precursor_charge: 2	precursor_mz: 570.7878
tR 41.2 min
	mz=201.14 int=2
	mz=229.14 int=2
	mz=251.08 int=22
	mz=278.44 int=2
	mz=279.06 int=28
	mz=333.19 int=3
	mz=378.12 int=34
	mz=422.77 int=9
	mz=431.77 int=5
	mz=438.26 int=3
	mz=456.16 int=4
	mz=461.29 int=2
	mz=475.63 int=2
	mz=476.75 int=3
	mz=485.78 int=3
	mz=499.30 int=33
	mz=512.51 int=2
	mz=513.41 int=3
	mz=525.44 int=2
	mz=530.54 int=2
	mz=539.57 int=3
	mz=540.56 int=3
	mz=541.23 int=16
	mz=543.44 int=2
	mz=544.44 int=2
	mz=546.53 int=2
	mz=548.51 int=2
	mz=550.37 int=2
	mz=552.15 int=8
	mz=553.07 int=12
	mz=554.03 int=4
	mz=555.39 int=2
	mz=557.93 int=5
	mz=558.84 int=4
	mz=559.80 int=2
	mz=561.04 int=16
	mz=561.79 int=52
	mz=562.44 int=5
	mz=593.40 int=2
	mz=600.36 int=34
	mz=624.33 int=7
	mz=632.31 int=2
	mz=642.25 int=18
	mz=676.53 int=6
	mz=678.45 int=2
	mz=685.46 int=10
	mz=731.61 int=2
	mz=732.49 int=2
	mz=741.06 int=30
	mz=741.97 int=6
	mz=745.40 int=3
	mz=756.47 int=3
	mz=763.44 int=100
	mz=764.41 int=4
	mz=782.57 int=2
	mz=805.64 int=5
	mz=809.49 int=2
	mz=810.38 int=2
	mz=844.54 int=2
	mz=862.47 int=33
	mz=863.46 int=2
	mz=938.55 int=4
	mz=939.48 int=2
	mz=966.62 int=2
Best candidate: DYVYTPAGVR
Confidence: near certain
Modified residues: none | Precursor mass error: -0.1 ppm | Intensity explained: 69% | Bond coverage: 5 of 9 | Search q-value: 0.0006 | Species: Butyrivibrio fibrisolvens | Neutral mass: 1139.561 Da | Order taken from the database: D1-Y2, P6-A7, G8-R10
Matched peaks: a2 (251.08), b2 (279.06), b3 (378.12), y8-H2O^2 (422.77), y8^2 (431.77), y5 (499.30), b4 (541.23), precursor-H2O^2 (561.79), y6 (600.36), b5-H2O (624.33), b5 (642.25), y7-H2O (745.40), y7 (763.44), y7 isotope (764.41), b7 (810.38), y8 (862.47), y8 isotope (863.46), a9 (938.55)

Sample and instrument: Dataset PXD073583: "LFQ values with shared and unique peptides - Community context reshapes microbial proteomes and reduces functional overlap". Experimental condition: medium: YCFA medium. The proteins were cleaved with trypsin. The data were collected using CID fragmentation. Fragment tolerance: 0.5 m/z.